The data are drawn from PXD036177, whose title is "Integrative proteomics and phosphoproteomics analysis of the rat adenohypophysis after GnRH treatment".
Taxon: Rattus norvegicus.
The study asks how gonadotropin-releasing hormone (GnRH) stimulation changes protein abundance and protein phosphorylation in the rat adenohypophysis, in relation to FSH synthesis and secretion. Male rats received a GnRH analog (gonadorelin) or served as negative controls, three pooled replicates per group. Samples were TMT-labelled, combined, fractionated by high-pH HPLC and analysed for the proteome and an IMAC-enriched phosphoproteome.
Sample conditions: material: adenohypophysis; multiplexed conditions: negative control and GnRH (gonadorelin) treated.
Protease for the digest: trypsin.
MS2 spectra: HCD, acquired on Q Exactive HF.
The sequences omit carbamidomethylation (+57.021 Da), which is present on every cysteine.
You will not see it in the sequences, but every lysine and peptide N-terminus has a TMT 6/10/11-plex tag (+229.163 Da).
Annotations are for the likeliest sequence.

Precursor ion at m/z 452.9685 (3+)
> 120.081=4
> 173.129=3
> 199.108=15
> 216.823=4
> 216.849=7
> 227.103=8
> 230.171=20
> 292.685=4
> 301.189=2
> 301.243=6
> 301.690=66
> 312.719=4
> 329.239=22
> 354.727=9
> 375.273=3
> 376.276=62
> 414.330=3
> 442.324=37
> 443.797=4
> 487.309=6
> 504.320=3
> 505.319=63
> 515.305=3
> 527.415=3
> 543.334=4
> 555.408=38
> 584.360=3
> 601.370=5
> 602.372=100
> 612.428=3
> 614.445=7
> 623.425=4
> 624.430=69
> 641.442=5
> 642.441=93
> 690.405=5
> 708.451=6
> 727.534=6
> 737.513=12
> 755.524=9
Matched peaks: y_1 = 376.276 | y_2 = 505.319 | y_3 = 602.372 | y_3 2+ = 301.690 | b_1 = 329.239 | b_2 = 442.324 | b_3 = 555.408 | b_4 = 642.441 | b_5 = 755.524 | y_2-H2O = 487.309 | y_3-H2O = 584.360 | y_3-H2O 2+ = 292.685 | b_4-H2O = 624.430 | b_5-H2O = 737.513 | a_1 = 301.243 | a_2 = 414.330 | a_3 = 527.415 | a_4 = 614.445 | a_5 = 727.534 | internal-PE-CO = 199.108 | internal-PE = 227.103 | tag ion = 230.171
Proposed peptides:
#1 VLLSLPEK: 99%
Elemental formula: C58[13C]8H115N11[15N]2O16
Theoretical neutral mass: 1355.8794 Da
Bonds covered: 7 of 7
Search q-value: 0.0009
Organism: Rattus norvegicus
Neutral mass: 1355.884 Da
Residues whose order the peaks leave open: none